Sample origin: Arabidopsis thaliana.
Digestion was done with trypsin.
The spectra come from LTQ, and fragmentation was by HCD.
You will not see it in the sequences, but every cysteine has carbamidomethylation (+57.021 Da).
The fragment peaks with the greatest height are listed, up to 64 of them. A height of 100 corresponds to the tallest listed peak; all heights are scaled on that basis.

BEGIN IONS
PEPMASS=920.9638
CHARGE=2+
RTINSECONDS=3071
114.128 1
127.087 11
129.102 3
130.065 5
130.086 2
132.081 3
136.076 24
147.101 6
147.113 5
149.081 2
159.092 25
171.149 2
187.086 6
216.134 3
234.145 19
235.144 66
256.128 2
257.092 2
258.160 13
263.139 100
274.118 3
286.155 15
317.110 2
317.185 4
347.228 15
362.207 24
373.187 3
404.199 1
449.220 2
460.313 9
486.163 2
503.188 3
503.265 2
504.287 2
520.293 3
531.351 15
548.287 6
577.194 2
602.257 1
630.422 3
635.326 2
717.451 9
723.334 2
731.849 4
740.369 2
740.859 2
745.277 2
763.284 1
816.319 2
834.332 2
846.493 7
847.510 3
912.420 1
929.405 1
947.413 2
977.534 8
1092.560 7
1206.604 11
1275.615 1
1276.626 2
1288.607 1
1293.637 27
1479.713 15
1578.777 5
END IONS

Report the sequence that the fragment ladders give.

A neutral mass of 1839.913 Da follows from the precursor at m/z 920.9638 with charge 2+.

Start at 19.018 (water plus a proton) and follow the y series from the C-terminus:
y1 147.113: +128.095 = K
y2 234.145: +87.032 = S
y3 347.228: +113.083 = L/I
y4 460.313: +113.085 = L/I
y5 531.351: +71.038 = A
y6 630.422: +99.071 = V
y7 717.451: +87.029 = S
y8 846.493: +129.042 = E
y9 977.534: +131.041 = M
y10 1092.560: +115.026 = D
y11 1206.604: +114.044 = N
y12 1293.637: +87.033 = S
y13 1479.713: +186.076 = W
y14 1578.777: +99.064 = V
The whole peptide (MH+) lies 262.14 above the last y ion, matching possibly V + Y (order not shown)

b ions: N-terminus first, starting mass one proton (1.007):
b2 263.139: +262.132 = possibly V + Y (order not shown)
b3 362.207: +99.068 = V
b4 548.287: +186.080 = W

That gives {262.132}VWSNDMESVALLSK; these steps do not settle the rest. Read L as L or I.

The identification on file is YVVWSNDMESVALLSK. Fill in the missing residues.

The gap of 262.132 is YV, calculated 262.132.
Whole peptide: calculated 1839.908 Da, measured 1839.913.

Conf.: almost certain, 99%
Fragment assignments:
- 147.113: y1
- 234.145: y2
- 347.228: y3
- 460.313: y4
- 531.351: y5
- 630.422: y6
- 717.451: y7
- 846.493: y8
- 977.534: y9
- 1092.560: y10
- 1206.604: y11
- 1293.637: y12
- 1479.713: y13
- 1578.777: y14
- 263.139: b2
- 362.207: b3
- 548.287: b4
- 129.102: y1-H2O
- 130.086: y1-NH3
- 216.134: y2-H2O
- 1275.615: y12-H2O
- 731.849: y13-NH3^2+
- 235.144: a2
- 520.293: a4
- 258.160: internal-VW-CO
- 274.118: internal-WS
- 286.155: internal-VW
- 317.110: internal-SND
- 373.187: internal-VWS
- 503.188: internal-WSND
- 136.076: imm Y
- 159.092: imm W
- 1276.626: y12-H2O isotope